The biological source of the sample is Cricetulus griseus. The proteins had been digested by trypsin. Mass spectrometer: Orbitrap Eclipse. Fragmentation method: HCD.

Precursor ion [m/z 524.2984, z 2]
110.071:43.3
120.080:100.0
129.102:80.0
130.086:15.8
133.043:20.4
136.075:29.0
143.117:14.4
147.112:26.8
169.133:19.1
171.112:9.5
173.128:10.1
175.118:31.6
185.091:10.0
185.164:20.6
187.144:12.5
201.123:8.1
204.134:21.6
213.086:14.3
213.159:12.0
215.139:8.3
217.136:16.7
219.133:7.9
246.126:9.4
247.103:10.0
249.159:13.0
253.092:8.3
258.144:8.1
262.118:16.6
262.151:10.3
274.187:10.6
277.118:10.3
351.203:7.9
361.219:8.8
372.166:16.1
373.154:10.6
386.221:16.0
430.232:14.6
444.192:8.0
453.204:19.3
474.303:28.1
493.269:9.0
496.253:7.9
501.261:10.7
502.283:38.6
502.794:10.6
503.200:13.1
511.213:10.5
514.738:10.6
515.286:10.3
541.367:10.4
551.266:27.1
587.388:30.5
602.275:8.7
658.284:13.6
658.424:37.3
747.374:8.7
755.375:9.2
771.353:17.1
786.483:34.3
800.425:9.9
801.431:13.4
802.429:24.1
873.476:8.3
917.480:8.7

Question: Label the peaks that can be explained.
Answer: 175.118: y1; 262.151: y2; 361.219: y3; 474.303: y4; 587.388: y5; 658.424: y6; 786.483: y7; 262.118: b2; 873.476: b8; 372.166: b3-H2O; 373.154: b3-NH3; 444.192: b4-NH3; 120.080: immonium F

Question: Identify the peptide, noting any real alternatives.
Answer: FNQAILVSR
Match confidence: very strong, 99%

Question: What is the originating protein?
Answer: Lysophosphatidylcholine acyltransferase 4 (Lpcat4, A0A3L7HFB2), residues 164 to 172; it is shared, with other genes numbering 1.